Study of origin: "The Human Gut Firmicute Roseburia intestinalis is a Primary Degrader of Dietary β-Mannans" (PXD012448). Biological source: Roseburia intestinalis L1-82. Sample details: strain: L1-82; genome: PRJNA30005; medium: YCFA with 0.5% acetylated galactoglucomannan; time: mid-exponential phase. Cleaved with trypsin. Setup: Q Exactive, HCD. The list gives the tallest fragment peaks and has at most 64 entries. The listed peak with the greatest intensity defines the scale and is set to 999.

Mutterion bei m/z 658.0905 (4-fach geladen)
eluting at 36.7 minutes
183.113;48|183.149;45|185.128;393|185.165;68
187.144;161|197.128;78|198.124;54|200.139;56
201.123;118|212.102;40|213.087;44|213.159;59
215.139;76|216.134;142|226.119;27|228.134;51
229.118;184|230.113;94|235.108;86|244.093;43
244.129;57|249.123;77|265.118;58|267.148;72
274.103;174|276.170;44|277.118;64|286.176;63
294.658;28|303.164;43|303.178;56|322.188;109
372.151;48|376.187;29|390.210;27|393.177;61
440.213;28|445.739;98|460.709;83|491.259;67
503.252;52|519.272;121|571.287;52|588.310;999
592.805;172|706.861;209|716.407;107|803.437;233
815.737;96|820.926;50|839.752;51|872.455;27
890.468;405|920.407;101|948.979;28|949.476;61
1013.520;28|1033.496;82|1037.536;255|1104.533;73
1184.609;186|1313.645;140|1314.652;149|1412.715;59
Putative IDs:
* LATGDFKQENIVEFFSSKPTSQR [0.99]
Chemical formula: C117H181N31O38; Monoisotopic mass: 2628.3184 Da; Cleavages seen: 15 of 22; Protein match: Uncharacterized protein (RIL182_02787, C7GEF1); Location: 646-668; Taxon: Roseburia intestinalis; Measured neutral mass: 2628.333 Da; Order not fixed by the main ion series: L1-A2, G4-K7, Q8-N10, Q22-R23
Annotation:
  185.128 b2
  185.165 internal IV-28
  198.124 internal SK-18
  200.139 internal NI-28
  201.123 internal VE-28
  212.102 internal ATG-18
  213.159 internal IV
  216.134 internal SK
  228.134 internal NI
  229.118 internal VE
  230.113 internal ATG
  235.108 internal FS
  244.093 internal EN
  249.123 internal EF-28
  274.103 internal TGD
  276.170 internal FK
  277.118 internal EF
  286.176 b3
  294.658 y5^2
  303.164 internal SSK
  303.178 y2
  372.151 internal QEN
  376.187 internal VEF
  390.210 y3
  440.213 b5-18
  445.739 y8^2
  491.259 y4
  519.272 y9^2
  571.287 y5-17
  588.310 y5
  592.805 y10^2
  706.861 y12^2
  716.407 y6
  803.437 y7
  815.737 y21^3
  872.455 y8-18
  890.468 y8
  948.979 y16^2
  949.476 y16^2 iso1
  1037.536 y9
  1104.533 b10
  1184.609 y10
  1313.645 y11
  1314.652 y11 iso1
  1412.715 y12